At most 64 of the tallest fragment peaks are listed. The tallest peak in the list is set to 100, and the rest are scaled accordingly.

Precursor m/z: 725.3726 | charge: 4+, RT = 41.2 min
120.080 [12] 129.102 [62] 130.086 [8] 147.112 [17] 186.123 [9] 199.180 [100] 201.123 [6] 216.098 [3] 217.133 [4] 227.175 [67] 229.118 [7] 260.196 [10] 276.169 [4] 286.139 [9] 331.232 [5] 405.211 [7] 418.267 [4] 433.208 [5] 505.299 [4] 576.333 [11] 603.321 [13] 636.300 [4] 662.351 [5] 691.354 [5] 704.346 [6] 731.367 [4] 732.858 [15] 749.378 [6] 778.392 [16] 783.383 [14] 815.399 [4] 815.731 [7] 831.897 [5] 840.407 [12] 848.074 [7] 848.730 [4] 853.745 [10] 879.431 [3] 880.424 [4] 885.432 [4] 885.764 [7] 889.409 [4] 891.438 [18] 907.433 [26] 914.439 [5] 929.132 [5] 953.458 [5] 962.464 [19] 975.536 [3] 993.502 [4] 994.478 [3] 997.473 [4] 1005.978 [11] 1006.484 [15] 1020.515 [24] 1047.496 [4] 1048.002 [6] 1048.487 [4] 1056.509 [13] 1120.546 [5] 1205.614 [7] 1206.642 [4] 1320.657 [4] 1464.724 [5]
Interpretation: ILIDGFKTSPFNTGSDGKIESDASSALK [99%]
PTMs: none; Chemical formula: C127H204N32O45; Monoisotopic mass: 2897.4658 Da; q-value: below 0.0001; Measured neutral mass: 2897.461 Da
Interpreted peaks:
- 147.112: y1
- 260.196: y2
- 331.232: y3
- 418.267: y4
- 505.299: y5
- 576.333: y6
- 691.354: y7
- 778.392: y8
- 907.433: y9
- 1020.515: y10
- 1205.614: y12
- 603.321: y12(2+)
- 1320.657: y13
- 704.346: y14(2+)
- 1464.724: y15
- 732.858: y15(2+)
- 783.383: y16(2+)
- 840.407: y17(2+)
- 962.464: y19(2+)
- 1005.978: y20(2+)
- 1056.509: y21(2+)
- 1120.546: y22(2+)
- 815.399: y24(3+)
- 853.745: y25(3+)
- 891.438: y26(3+)
- 929.132: y27(3+)
- 227.175: b2
- 975.536: b9
- 880.424: b26(3+)
- 129.102: y1-H2O
- 130.086: y1-NH3
- 201.123: y4-NH3(2+)
- 889.409: y9-H2O
- 831.897: y17-NH3(2+)
- 953.458: y19-H2O(2+)
- 997.473: y20-NH3(2+)
- 1047.496: y21-H2O(2+)
- 1048.002: y21-NH3(2+)
- 199.180: a2
- 186.123: GK internal
- 216.098: NT internal
- 229.118: ID internal
- 276.169: FK internal
- 286.139: IDG internal
- 433.208: IDGF internal
- 120.080: imm. F
- 815.731: y24(3+)+i
- 1006.484: y20(2+)+i

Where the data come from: Proteins were subjected to digestion with trypsin. For these measurements the instrument was Orbitrap Exploris 480 and fragmentation was done by HCD.